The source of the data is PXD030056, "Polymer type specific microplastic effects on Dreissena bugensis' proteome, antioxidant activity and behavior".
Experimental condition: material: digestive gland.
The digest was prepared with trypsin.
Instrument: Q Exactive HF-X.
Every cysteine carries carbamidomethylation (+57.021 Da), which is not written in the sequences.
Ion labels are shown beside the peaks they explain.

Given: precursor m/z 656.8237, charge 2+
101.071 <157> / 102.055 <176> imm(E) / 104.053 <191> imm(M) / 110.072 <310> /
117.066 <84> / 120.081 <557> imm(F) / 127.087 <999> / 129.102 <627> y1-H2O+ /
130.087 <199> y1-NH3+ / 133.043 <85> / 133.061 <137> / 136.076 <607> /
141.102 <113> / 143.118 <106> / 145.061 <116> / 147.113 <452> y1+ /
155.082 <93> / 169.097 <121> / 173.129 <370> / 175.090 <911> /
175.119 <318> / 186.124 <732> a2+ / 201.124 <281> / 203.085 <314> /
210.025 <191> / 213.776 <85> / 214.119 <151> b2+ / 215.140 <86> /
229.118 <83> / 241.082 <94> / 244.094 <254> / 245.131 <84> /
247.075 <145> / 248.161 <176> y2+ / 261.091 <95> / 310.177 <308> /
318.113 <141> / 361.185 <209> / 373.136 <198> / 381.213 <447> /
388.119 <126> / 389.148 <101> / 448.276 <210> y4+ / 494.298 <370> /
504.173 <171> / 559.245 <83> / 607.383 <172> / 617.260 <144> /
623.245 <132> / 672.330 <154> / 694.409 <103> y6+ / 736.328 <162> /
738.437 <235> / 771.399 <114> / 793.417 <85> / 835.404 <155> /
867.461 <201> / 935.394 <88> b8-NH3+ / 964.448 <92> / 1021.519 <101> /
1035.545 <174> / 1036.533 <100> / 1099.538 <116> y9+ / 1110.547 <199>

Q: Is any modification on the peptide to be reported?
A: Yes. Modification(s): oxidation on M5.

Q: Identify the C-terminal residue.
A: Lysine (K).

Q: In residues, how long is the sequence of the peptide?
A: Residues: 11.

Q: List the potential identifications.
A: NVEEM[Oxidation]FVSITK
Match confidence: very strong, 99%